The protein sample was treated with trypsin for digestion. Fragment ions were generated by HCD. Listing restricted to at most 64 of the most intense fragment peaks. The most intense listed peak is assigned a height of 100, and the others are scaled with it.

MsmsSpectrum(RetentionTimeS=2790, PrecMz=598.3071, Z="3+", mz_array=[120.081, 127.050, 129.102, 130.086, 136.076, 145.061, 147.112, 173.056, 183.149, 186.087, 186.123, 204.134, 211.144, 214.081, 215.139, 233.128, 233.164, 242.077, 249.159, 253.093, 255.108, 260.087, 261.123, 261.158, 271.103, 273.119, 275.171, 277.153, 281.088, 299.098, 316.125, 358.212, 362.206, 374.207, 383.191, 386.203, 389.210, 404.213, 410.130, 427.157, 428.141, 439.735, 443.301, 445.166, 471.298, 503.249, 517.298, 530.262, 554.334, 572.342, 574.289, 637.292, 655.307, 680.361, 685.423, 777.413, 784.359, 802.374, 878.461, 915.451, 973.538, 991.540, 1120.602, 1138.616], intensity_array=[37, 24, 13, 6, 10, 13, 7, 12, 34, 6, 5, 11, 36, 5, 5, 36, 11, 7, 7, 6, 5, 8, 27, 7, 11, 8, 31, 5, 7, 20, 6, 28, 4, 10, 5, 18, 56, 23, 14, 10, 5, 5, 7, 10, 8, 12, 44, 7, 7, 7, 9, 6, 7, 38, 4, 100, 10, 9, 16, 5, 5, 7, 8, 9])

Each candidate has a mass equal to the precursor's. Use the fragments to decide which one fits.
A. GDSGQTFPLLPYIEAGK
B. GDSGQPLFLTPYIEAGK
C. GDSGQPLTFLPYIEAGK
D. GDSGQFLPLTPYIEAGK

The answer is B. Series b and y, matched ions: 11 for A, 18 for B, 13 for C and 16 for D.

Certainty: secure
Matched peaks: 777.413 [y7] | 389.210 [y7^2] | 517.298 [y5] | 680.361 [y6] | 120.081 [F immonium] | 211.144 [int. PL] | 233.128 [int. PY-CO] | 183.149 [int. PL-CO] | 275.171 [y3] | 358.212 [int. PLF] | 261.123 [int. PY] | 404.213 [y4] | 299.098 [b4-H2O] | 386.203 [y4-H2O] | 878.461 [y8] | 129.102 [y1-H2O] | 145.061 [a2] | 173.056 [b2] | 503.249 [int. PYIE] | 233.164 [int. LF-CO] | 204.134 [y2] | 136.076 [Y immonium] | 374.207 [int. PYI] | 427.157 [b5-H2O] | 445.166 [b5] | 784.359 [b8-H2O] | 574.289 [int. PYIEA] | 802.374 [b8] | 1138.616 [y10] | 471.298 [int. PLFL] | 273.119 [int. SGQ] | 260.087 [b3] | 1120.602 [y10-H2O] | 572.342 [int. PLFLT] | 655.307 [b7] | 261.158 [int. LF] | 147.112 [y1] | 249.159 [int. YI-CO] | 991.540 [y9] | 242.077 [b3-H2O] | 637.292 [b7-H2O] | 130.086 [y1-NH3] | 186.087 [int. GQ] | 255.108 [int. SGQ-H2O] | 439.735 [y8^2] | 215.139 [int. LT] | 973.538 [y9-H2O] | 277.153 [int. YI] | 186.123 [y2-H2O] | 428.141 [b5-NH3] | 915.451 [b9] | 362.206 [int. FLT]